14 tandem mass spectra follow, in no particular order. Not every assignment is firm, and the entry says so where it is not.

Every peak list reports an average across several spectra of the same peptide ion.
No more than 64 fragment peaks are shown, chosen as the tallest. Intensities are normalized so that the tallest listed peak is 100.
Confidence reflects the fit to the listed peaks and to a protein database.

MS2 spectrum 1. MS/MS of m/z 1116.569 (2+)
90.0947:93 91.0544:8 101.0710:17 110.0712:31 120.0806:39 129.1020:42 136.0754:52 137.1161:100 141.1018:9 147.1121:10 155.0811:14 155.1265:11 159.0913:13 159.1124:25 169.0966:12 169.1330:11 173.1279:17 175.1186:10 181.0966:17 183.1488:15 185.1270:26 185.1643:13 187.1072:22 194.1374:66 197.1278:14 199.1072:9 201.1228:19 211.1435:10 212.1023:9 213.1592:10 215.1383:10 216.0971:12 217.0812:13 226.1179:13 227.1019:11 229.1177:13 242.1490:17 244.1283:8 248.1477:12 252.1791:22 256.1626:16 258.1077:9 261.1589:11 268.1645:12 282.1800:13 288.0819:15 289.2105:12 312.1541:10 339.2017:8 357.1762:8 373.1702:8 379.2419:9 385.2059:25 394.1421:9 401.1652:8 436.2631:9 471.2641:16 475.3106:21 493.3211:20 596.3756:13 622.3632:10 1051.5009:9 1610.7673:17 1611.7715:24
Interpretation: SVGK(+8)LEPGELYYFAGIDEAR(+10) (good, 90%)
Backbone bonds with an ion: 8 of 19
What each peak is: imm(F) at 120.0806 | imm(Y) at 136.0754 | a2 at 159.1124 | b2-H2O at 169.0966 | y1 at 185.1270 | b2 at 187.1072 | b3-H2O at 226.1179 | int(AGI) at 242.1490 | b3 at 244.1283 | y2 at 256.1626 | int(AGID) at 357.1762 | int(K(+8)LE) at 379.2419 | y3 at 385.2059 | int(GK(+8)LE) at 436.2631 | b5-H2O at 475.3106 | b5 at 493.3211 | b6 at 622.3632 | y9 at 1051.5009 | y14 at 1610.7673 | y14 M+1 at 1611.7715

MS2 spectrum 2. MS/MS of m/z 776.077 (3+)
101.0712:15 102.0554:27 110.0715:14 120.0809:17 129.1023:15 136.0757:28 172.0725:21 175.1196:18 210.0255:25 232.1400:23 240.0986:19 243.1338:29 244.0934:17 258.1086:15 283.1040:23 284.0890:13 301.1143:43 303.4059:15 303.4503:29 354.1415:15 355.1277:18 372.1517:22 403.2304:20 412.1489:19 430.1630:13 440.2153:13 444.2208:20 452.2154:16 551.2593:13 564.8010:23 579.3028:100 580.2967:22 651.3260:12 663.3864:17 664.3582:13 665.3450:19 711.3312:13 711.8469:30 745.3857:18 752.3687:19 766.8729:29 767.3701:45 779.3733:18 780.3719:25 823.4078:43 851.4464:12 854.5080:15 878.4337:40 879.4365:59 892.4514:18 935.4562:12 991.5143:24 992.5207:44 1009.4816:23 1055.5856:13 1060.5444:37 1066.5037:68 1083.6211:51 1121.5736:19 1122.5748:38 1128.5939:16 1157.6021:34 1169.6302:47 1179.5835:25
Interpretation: RLTAPTITSGGNPPAFSLTPDGR (good, 90%)
Backbone bonds with an ion: 9 of 22
What each peak is: imm(F) at 120.0809 | y1 at 175.1196 | y2 at 232.1400 | y4 at 444.2208 | y11++ at 579.3028 | y7 at 745.3857 | b8 at 854.5080 | y8 at 892.4514 | b11 at 1055.5856 | y10 at 1060.5444 | y11 at 1157.6021 | b12 at 1169.6302

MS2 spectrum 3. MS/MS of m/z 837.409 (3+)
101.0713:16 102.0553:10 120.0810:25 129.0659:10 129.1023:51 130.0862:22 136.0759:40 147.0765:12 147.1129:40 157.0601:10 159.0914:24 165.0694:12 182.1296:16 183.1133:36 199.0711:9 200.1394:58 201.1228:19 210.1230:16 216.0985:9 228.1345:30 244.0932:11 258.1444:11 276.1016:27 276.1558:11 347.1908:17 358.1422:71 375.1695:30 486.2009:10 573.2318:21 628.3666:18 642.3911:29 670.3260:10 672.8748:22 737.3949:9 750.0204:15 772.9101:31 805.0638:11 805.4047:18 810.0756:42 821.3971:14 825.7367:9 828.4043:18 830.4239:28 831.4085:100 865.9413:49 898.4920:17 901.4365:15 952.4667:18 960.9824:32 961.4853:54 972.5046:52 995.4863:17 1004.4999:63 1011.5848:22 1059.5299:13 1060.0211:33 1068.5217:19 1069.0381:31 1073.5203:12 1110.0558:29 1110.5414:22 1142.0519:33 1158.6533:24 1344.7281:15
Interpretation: QVM(ox)QSW(kyn)ADAEWFLNRPALAEK (firm, 99%)
Backbone bonds with an ion: 16 of 20
What each peak is: a1 at 101.0713 | imm(E) at 102.0553 | imm(F) at 120.0810 | y1-H2O at 129.1023 | y1-NH3 at 130.0862 | y1 at 147.1129 | imm(W) at 159.0914 | a2 at 200.1394 | b2-H2O at 210.1230 | int(QS) at 216.0985 | b2 at 228.1345 | y2-H2O at 258.1444 | int(M(ox)Q) at 276.1016 | y2 at 276.1558 | y3 at 347.1908 | b3-NH3 at 358.1422 | b3 at 375.1695 | b4-NH3 at 486.2009 | b5-NH3 at 573.2318 | y6 at 628.3666 | y11++ at 672.8748 | y12++ at 737.3949 | y13++ at 772.9101 | y14++ at 830.4239 | precursor-H2O+++ at 831.4085 | y15++ at 865.9413 | y8 at 898.4920 | y16-NH3++ at 952.4667 | y16++ at 960.9824 | y16++ M+1 at 961.4853 | y17-H2O++ at 995.4863 | y17++ at 1004.4999 | y9 at 1011.5848 | y18-H2O++ at 1059.5299 | y18-NH3++ at 1060.0211 | y18++ at 1068.5217 | y18++ M+1 at 1069.0381 | b18-H2O++ at 1073.5203 | y19-CH4SO++ at 1110.0558 | y19-CH4SO++ M+1 at 1110.5414 | y19++ at 1142.0519 | y10 at 1158.6533 | y11 at 1344.7281

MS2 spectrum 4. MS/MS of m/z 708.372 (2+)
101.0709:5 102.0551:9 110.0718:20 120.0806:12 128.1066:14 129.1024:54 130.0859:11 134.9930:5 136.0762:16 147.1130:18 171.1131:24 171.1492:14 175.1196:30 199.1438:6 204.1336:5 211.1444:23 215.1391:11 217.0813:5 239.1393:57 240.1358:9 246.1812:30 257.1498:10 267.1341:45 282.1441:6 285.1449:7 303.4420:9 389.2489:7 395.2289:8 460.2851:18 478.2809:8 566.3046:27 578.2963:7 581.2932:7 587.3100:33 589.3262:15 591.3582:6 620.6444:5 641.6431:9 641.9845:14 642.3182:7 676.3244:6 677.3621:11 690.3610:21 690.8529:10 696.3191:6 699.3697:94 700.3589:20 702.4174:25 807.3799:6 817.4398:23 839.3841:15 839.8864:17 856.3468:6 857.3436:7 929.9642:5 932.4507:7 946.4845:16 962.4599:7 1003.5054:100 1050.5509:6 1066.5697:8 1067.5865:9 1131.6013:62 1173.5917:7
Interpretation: (ac)-LEKGEDLEATIR (fair, 80%); (ac)-LEKGEDLEATLR (speculative, 20%)
What each peak is, taking the likeliest candidate: imm(E) at 102.0551 | a1 at 128.1066 | y1 at 175.1196 | int(TI) at 215.1391 | a2 at 257.1498 | b2-H2O at 267.1341 | b2 at 285.1449 | y3 at 389.2489 | b3-H2O at 395.2289 | y4 at 460.2851 | y10++ at 566.3046 | b5-H2O at 581.2932 | y5 at 589.3262 | b6-H2O at 696.3191 | precursor-H2O++ at 699.3697 | y6 at 702.4174 | y7 at 817.4398 | y8 at 946.4845 | y9 at 1003.5054 | y10 at 1131.6013

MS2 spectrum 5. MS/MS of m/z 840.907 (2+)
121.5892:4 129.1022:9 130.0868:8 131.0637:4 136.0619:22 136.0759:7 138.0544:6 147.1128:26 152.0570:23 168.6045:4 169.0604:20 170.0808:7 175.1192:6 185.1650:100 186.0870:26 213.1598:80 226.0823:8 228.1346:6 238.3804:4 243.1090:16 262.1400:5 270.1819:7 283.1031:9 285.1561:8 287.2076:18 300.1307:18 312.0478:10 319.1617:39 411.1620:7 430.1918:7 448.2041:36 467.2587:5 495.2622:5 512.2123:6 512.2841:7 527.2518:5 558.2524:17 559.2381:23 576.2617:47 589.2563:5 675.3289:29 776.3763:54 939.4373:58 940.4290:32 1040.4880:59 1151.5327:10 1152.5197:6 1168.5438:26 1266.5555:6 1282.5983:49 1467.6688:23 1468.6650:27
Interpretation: LVGQ(deam)NQTYTVQEGDK (fair, 80%); LVGQN(deam)QTYTVQEGDK (speculative, 10%); LVGQNQ(deam)TYTVQEGDK (speculative, 5%)
What each peak is, taking the likeliest candidate: y1-H2O at 129.1022 | y1-NH3 at 130.0868 | imm(Y) at 136.0759 | y1 at 147.1128 | a2 at 185.1650 | b2 at 213.1598 | int(VQ) at 228.1346 | int(NQ) at 243.1090 | y2 at 262.1400 | b3 at 270.1819 | y3 at 319.1617 | y4-H2O at 430.1918 | y4 at 448.2041 | b5-H2O at 495.2622 | y5-H2O at 558.2524 | y5-NH3 at 559.2381 | y5 at 576.2617 | y6 at 675.3289 | y7 at 776.3763 | y8 at 939.4373 | y8 M+1 at 940.4290 | y9 at 1040.4880 | y10-NH3 at 1151.5327 | y10-NH3 M+1 at 1152.5197 | y10 at 1168.5438 | y11 at 1282.5983 | y13 at 1468.6650

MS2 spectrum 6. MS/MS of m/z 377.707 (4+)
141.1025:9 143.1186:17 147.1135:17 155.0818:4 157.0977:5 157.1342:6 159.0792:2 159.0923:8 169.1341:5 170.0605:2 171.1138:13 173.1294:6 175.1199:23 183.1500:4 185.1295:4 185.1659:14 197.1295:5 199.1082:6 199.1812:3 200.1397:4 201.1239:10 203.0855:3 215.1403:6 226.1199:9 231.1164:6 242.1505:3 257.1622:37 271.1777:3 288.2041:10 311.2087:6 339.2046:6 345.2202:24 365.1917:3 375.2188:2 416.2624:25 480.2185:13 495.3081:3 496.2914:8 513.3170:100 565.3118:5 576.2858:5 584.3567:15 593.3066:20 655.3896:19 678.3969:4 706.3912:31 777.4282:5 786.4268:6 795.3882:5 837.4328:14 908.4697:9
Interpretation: NLHDLLM(ox)AAPAGLR (firm, 99%)
Backbone bonds with an ion: 10 of 13
What each peak is: int(GL-CO) at 143.1186 | int(GL) at 171.1138 | y1 at 175.1199 | a2 at 200.1397 | int(PAG) at 226.1199 | int(AGL) at 242.1505 | y5++ at 257.1622 | y2-NH3 at 271.1777 | y2 at 288.2041 | int(PAGL) at 339.2046 | b3 at 365.1917 | y4 at 416.2624 | b4 at 480.2185 | y5-NH3 at 496.2914 | y5 at 513.3170 | a5 at 565.3118 | b5-NH3 at 576.2858 | y6 at 584.3567 | b5 at 593.3066 | y7 at 655.3896 | a6 at 678.3969 | b6 at 706.3912

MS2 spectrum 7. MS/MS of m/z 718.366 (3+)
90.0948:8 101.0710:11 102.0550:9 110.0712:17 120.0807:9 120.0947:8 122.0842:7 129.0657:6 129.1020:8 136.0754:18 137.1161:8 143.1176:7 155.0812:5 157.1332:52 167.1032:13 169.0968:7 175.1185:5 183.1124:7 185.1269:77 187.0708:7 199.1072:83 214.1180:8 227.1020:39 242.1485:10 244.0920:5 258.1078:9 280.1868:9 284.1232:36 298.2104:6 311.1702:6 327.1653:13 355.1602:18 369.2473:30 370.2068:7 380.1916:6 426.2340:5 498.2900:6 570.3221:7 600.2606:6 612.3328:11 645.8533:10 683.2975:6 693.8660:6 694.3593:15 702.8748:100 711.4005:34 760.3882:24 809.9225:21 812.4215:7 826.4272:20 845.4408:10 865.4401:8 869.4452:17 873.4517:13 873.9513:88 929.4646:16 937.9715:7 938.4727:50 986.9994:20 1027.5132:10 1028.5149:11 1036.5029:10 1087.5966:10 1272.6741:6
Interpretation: VNPGGSVSDTVISAGGGQSLQGR(+10) (good, 90%)
Backbone bonds with an ion: 9 of 22
What each peak is: imm(Q) at 101.0710 | y1 at 185.1269 | b2 at 214.1180 | y2 at 242.1485 | b3 at 311.1702 | y3 at 370.2068 | y5 at 570.3221 | y8 at 812.4215 | y9 at 869.4452 | y11 at 1027.5132 | y11 M+1 at 1028.5149

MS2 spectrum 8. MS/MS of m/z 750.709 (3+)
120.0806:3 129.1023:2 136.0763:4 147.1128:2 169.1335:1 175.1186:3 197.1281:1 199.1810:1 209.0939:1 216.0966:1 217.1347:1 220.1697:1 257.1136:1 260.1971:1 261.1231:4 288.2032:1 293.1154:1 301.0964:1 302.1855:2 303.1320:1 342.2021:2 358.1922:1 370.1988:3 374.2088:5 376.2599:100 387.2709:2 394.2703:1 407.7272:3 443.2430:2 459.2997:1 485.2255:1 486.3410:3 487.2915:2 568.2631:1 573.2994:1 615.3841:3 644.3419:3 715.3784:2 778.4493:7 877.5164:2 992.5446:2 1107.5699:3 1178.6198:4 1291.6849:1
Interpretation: (fo)-LDLDTASSQLADDVYEVVLR (firm, 99%)
Backbone bonds with an ion: 13 of 19
What each peak is: imm(Y) at 136.0763 | y1 at 175.1186 | b2 at 257.1136 | y2 at 288.2032 | int(SSQ) at 303.1320 | a3 at 342.2021 | b3 at 370.1988 | y3 at 387.2709 | b4 at 485.2255 | y4 at 486.3410 | b5-H2O at 568.2631 | y5 at 615.3841 | y6 at 778.4493 | y7 at 877.5164 | y8 at 992.5446 | y9 at 1107.5699 | y11 at 1291.6849

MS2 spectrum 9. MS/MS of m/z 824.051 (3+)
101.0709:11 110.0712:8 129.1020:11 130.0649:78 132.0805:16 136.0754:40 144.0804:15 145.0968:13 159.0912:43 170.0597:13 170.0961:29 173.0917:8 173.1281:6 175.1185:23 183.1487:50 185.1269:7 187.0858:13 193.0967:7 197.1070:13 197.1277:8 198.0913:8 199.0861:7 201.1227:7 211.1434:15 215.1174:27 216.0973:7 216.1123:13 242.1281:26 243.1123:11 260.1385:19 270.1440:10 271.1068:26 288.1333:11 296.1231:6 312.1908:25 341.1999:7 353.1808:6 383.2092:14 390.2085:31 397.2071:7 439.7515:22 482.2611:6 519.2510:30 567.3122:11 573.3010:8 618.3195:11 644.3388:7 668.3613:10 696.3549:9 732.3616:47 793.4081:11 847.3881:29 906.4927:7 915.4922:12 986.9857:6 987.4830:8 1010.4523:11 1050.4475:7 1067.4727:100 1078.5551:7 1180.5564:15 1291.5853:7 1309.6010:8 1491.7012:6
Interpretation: WTPIMST(gg)VMEIGYDNVESQR (firm, 99%)
Backbone bonds with an ion: 11 of 19
What each peak is: imm(Q) at 101.0709 | imm(Y) at 136.0754 | imm(W) at 159.0912 | y1 at 175.1185 | b2 at 288.1333 | int(TPI) at 312.1908 | y3 at 390.2085 | y4 at 519.2510 | y5 at 618.3195 | y6 at 732.3616 | y7 at 847.3881 | y8 at 1010.4523 | y9-NH3 at 1050.4475 | y9 at 1067.4727 | y10 at 1180.5564 | y11-H2O at 1291.5853 | y11 at 1309.6010

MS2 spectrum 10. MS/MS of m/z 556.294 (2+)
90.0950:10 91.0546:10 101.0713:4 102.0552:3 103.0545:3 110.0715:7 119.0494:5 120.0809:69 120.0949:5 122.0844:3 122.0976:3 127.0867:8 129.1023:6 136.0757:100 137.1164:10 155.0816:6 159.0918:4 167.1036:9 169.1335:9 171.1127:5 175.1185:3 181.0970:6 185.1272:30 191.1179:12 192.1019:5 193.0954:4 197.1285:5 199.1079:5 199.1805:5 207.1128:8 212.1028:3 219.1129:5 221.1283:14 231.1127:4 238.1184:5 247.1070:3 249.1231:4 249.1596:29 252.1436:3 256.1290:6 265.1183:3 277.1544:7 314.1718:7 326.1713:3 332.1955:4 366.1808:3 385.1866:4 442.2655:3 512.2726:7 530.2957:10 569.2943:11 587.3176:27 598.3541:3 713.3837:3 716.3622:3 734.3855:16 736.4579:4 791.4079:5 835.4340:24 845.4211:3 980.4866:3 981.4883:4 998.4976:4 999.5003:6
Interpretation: IYTFGPTFR(+10) (firm, 99%)
Backbone bonds with an ion: 7 of 8
What each peak is: imm(F) at 120.0809 | int(GP-CO) at 127.0867 | imm(Y) at 136.0757 | int(GP) at 155.0816 | int(PT-CO) at 171.1127 | int(PT-H2O) at 181.0970 | y1 at 185.1272 | int(PT) at 199.1079 | int(TF-CO) at 221.1283 | int(TF-H2O) at 231.1127 | int(GPT-H2O) at 238.1184 | int(YT-H2O) at 247.1070 | int(TF) at 249.1231 | a2 at 249.1596 | int(GPT) at 256.1290 | int(YT) at 265.1183 | b2 at 277.1544 | y2 at 332.1955 | y4 at 530.2957 | y5 at 587.3176 | y6 at 734.3855 | y7 at 835.4340 | y8-H2O at 980.4866 | y8-H2O M+1 at 981.4883 | y8 at 998.4976

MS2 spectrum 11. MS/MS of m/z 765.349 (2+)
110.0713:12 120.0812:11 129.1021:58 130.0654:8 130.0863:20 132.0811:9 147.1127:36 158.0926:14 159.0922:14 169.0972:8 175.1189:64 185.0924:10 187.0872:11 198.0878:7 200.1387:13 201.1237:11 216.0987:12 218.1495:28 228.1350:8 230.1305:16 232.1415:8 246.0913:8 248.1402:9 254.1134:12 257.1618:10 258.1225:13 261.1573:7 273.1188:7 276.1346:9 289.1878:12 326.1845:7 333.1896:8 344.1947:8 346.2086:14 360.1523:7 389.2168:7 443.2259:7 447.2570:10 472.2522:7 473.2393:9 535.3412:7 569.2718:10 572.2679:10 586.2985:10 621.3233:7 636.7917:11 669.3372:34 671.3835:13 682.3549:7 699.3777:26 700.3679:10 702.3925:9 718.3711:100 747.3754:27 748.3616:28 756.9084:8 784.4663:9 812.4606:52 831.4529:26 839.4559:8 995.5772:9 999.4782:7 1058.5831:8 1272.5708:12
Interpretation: AWGSEC(cam)HQQLTGR (firm, 99%)
Backbone bonds with an ion: 7 of 12
What each peak is: imm(H) at 110.0713 | y1-NH3 at 158.0926 | imm(W) at 159.0922 | y1 at 175.1189 | a2 at 230.1305 | y2 at 232.1415 | b2 at 258.1225 | y3 at 333.1896 | y11++ at 636.7917 | y6 at 702.3925 | y7 at 839.4559 | y8 at 999.4782 | y11 at 1272.5708

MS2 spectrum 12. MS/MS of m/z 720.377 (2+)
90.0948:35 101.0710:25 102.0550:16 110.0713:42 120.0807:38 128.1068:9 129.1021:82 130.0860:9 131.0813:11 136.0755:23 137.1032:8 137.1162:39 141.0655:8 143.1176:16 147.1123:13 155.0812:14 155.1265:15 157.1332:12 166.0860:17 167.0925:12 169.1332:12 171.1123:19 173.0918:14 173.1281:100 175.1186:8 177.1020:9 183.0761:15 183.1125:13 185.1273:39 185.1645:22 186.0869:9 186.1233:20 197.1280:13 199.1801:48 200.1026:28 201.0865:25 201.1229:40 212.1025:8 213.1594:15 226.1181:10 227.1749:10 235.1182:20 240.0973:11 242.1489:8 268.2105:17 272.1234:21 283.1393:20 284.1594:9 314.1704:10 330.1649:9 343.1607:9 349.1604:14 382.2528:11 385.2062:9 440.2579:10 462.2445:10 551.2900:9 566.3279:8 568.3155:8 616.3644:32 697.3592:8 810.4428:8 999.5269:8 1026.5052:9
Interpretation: TVEAASALEQGDLK(+8) (firm, 99%)
Backbone bonds with an ion: 8 of 13
What each peak is: imm(Q) at 101.0710 | imm(E) at 102.0550 | y1-H2O at 137.1162 | y1 at 155.1265 | a2 at 173.1281 | b2-H2O at 183.1125 | b2 at 201.1229 | y2 at 268.2105 | b3 at 330.1649 | y4 at 440.2579 | y5-NH3 at 551.2900 | y5 at 568.3155 | y6 at 697.3592 | y7 at 810.4428

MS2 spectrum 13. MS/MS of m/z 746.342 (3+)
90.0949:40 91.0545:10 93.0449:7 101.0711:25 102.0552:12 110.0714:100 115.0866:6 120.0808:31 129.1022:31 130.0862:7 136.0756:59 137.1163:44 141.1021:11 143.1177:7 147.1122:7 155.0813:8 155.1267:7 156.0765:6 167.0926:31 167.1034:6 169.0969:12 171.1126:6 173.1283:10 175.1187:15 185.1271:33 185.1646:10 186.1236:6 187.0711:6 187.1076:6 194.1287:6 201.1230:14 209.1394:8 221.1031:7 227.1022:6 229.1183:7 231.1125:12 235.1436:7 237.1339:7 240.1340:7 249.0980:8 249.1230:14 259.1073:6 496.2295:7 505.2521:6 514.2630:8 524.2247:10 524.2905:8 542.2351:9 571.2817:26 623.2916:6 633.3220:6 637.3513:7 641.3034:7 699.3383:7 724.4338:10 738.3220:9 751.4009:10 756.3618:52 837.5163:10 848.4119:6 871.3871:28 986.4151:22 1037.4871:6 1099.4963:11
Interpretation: EFQHVDK(deam)YVLDN(deam)GQGGSGQ(deam)R (speculative, 35%); EFQHVDK(deam)YVLDN(deam)GQ(deam)GGSGQR (speculative, 10%); EFQHVDK(deam)YVLDNGQ(deam)GGSGQ(deam)R (speculative, 10%); EFQHVDK(deam)YVLDN(deam)GQGGSGQR(cit) (speculative, 5%); something unlisted (tentative, 40%)
What each peak is, taking the likeliest candidate: imm(Q) at 101.0711 | a1 at 102.0552 | imm(H) at 110.0714 | imm(F) at 120.0808 | imm(Y) at 136.0756 | y1 at 175.1187 | a2 at 249.1230 | b2-H2O at 259.1073 | b4-H2O at 524.2247 | b4 at 542.2351 | b5-H2O at 623.2916 | b5 at 641.3034 | b6-H2O at 738.3220

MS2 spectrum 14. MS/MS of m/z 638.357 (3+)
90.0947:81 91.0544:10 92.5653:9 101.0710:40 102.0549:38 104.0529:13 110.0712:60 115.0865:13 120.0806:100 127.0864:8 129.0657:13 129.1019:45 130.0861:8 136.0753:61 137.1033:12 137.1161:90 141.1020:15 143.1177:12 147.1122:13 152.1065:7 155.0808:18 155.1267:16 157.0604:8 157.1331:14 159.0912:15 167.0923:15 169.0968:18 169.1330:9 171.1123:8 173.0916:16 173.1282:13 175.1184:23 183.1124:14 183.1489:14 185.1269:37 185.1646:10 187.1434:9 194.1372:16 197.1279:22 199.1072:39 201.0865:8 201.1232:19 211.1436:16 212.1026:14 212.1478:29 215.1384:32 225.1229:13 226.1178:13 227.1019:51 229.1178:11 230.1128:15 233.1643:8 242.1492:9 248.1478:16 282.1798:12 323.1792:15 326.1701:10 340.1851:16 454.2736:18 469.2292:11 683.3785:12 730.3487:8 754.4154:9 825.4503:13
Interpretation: IPELEK(+8)QLEAATQLEGK(+8) (good, 90%)
Backbone bonds with an ion: 8 of 16
What each peak is: imm(Q) at 101.0710 | imm(E) at 102.0549 | y1-H2O at 137.1161 | y1 at 155.1267 | a2 at 183.1489 | y2-H2O at 194.1372 | b2 at 211.1436 | y2 at 212.1478 | y3-H2O at 323.1792 | b3 at 340.1851 | y4 at 454.2736 | y6 at 683.3785 | y7 at 754.4154 | y8 at 825.4503

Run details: The sample comes from Escherichia coli. Fragmentation = HCD.